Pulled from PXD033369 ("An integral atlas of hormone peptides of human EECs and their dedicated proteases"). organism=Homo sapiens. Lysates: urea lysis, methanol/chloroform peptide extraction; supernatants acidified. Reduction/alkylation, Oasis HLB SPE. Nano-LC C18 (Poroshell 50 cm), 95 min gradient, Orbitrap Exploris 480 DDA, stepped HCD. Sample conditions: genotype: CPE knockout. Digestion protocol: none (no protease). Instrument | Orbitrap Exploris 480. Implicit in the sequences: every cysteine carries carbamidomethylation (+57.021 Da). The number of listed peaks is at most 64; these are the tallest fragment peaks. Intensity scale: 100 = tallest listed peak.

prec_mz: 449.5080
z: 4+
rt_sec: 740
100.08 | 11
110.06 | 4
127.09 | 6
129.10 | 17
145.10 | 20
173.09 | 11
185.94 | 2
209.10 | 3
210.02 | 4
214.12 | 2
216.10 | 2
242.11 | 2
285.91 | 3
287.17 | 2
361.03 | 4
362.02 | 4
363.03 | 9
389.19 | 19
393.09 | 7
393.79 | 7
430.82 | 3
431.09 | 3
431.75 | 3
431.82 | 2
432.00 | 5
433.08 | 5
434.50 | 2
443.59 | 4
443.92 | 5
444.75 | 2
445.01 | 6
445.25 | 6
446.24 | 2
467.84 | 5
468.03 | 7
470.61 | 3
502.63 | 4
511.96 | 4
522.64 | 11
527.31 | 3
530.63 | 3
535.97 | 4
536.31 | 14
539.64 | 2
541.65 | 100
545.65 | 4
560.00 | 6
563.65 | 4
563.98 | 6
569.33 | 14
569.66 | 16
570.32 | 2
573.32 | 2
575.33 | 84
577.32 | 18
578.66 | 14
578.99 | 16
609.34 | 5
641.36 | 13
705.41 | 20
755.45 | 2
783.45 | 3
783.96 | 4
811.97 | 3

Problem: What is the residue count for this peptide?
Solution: It has 17 residues.

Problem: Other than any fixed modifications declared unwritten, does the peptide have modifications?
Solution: No, nothing to report.

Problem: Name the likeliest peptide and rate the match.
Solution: ATGGVKKPHRYRPGTVA
Certainty: confident

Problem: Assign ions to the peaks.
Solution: 145.10 [a(2)] | 173.09 [b(2)] | 214.12 [int(GGV)] | 216.10 [int(TGG)] | 431.75 [y(16)^4] | 432.00 [y(16)^4 iso1] | 445.01 [prec-H2O^4] | 445.25 [prec-NH3^4] | 470.61 [y(12)^3] | 522.64 [y(14)^3] | 536.31 [b(15)^3] | 541.65 [y(15)^3] | 569.33 [b(16)^3] | 569.66 [b(16)^3 iso1] | 575.33 [y(16)^3] | 577.32 [y(10)^2] | 641.36 [y(11)^2] | 705.41 [y(12)^2] | 811.97 [y(15)^2]